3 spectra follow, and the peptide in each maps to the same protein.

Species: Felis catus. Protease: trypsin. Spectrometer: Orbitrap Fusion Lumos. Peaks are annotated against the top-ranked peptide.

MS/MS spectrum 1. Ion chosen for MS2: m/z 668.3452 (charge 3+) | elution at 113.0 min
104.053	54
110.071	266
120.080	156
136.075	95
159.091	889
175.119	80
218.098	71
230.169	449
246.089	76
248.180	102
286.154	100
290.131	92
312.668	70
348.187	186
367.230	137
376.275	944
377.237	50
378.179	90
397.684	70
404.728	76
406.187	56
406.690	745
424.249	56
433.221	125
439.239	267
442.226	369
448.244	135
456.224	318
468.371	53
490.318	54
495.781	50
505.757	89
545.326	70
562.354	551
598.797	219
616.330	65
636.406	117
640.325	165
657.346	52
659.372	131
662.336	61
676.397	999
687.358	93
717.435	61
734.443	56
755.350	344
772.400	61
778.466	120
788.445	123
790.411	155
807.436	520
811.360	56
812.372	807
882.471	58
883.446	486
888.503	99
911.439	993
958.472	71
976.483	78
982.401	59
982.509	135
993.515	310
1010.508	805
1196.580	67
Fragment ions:
y1	376.275
y2	562.354
y3	676.397
y4	807.436
y5	993.515
b1	367.230
b2	424.249
b4	640.325
b5	755.350
b5(2+)	378.179
b6	812.372
b6(2+)	406.690
b7	911.439
b7(2+)	456.224
b8	1010.508
b8(2+)	505.757
b9	1196.580
b9(2+)	598.797
y2-17	545.326
y3-17	659.372
y4-17	790.411
y5-17	976.483
y8-17(2+)	616.330
b6-18(2+)	397.684
a7	883.446
a8	982.509
precursor-18(3+)	662.336
internal MN	246.089
internal VW	286.154
imm. M	104.053
imm. H	110.071
imm. W	159.091
cleaved tag	230.169
Top hit: [TMT6plex]-HGTDDGVVWMNWK[TMT6plex], probability 99%

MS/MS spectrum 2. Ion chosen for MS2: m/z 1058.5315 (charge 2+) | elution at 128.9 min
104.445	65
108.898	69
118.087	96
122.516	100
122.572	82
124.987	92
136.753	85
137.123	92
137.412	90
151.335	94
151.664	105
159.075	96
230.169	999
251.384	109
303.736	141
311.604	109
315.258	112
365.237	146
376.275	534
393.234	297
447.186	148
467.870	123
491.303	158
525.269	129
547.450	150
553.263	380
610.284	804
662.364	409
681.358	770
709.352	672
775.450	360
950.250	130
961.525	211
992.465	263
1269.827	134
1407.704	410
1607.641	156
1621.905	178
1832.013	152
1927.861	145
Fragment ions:
y1	376.275
y2	491.303
y4	662.364
y5	775.450
y6	961.525
y10	1407.704
b1	393.234
b2	553.263
b3	610.284
b4	709.352
b7	992.465
a1	365.237
a2	525.269
a4	681.358
internal PGEY	447.186
cleaved tag	230.169
Top hit: [TMT6plex]-YC[Carbamidomethyl]GVPGEYWLGNDK[TMT6plex], probability 99%

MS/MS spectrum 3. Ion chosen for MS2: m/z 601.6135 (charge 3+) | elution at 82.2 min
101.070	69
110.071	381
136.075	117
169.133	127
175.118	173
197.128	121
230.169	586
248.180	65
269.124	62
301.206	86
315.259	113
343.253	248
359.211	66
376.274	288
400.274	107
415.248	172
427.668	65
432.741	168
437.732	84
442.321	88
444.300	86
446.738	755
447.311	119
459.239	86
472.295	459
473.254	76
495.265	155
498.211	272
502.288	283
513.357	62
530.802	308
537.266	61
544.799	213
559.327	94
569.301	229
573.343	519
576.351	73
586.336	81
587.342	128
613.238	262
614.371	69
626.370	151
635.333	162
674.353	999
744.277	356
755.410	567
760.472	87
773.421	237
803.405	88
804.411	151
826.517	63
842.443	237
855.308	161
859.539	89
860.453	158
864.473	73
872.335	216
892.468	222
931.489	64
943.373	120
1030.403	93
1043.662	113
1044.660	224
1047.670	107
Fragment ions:
y1	175.118
y3	498.211
y4	613.238
y5	744.277
y6	872.335
y7	943.373
y8	1030.403
b1	343.253
b2	472.295
b3	559.327
b4	674.353
b5	773.421
b6	860.453
b7	931.489
y6-17	855.308
y6-18(2+)	427.668
b5-18	755.410
b6-18	842.443
a1	315.259
a2	444.300
imm. Q	101.070
imm. Y	136.075
cleaved tag	230.169
Top hit: [TMT6plex]-LESDVSAQMDYC[Carbamidomethyl]R, probability 99%

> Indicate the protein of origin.
Fibrinogen beta chain (FGB, A0ABI7Z0Z5).

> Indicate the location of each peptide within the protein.
LESDVSAQMDYCR (252-264), YCGVPGEYWLGNDK (355-368), HGTDDGVVWMNWK (499-511).

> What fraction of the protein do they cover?
covered=40; length=531 residues; coverage=8%